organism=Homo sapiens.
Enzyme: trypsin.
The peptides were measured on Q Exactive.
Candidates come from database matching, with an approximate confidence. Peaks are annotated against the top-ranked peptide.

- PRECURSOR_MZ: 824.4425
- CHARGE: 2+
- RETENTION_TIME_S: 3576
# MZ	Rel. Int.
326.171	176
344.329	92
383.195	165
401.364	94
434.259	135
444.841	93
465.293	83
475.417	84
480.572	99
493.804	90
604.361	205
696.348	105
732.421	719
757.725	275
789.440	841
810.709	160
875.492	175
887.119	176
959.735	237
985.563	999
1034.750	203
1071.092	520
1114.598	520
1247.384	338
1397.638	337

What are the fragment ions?
- 434.259: b1
- 604.361: b3
- 732.421: b4
- 789.440: b5
- 985.563: b7
- 1114.598: b8
- 326.171: internal PVE

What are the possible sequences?
[TMTpro]-EGLQGPVETESVV - 99%

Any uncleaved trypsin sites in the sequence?
No, none.

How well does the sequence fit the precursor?
Expected m/z 824.4417; deviation +1.0 ppm.